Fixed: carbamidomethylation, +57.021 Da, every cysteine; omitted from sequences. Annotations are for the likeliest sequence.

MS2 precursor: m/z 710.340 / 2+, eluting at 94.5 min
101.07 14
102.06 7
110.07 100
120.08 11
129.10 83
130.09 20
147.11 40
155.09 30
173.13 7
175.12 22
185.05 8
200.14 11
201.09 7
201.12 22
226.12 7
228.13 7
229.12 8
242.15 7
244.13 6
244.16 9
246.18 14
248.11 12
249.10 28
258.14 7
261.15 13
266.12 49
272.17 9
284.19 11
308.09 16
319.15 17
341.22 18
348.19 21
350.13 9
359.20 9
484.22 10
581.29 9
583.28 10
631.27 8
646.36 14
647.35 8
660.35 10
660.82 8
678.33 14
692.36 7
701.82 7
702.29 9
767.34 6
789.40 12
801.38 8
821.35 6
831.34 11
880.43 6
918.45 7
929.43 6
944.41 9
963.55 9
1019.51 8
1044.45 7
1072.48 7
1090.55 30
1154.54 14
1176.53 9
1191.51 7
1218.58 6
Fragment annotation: {"101.07": "Q immonium", "102.06": "E immonium", "110.07": "H immonium", "120.08": "F immonium", "129.10": "y_1-H2O", "130.09": "y_1-NH3", "147.11": "y_1", "201.09": "int(AE)", "242.15": "int(LQ)", "244.13": "y_2-NH3", "248.11": "b_2-H2O", "249.10": "b_2-NH3", "261.15": "y_2", "266.12": "b_2", "319.15": "b_3-H2O", "348.19": "y_3", "484.22": "b_4", "631.27": "b_5", "701.82": "parent-NH3++", "702.29": "b_6", "767.34": "b_7-CH4SO", "789.40": "y_7", "831.34": "b_7", "880.43": "b_8-CH4SO", "918.45": "y_8-H2O", "944.41": "b_8", "1019.51": "y_9-CH4SO", "1072.48": "b_9", "1154.54": "y_10"}
Likeliest peptide: HQAFM[+15.9949]AELQSNK
Assignment confidence: very strong, 99%
Mods: oxidation on M5
Monoisotopic mass: 1418.6612 Da
Backbone bonds with an ion: 9 of 11
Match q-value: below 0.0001
Precursor neutral mass: 1418.665 Da

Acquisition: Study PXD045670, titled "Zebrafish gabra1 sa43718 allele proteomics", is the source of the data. The sample was obtained from Danio rerio. Sample conditions: material: whole brain homogenate. Proteolysis was carried out with trypsin. Mass spectrometer: Q Exactive.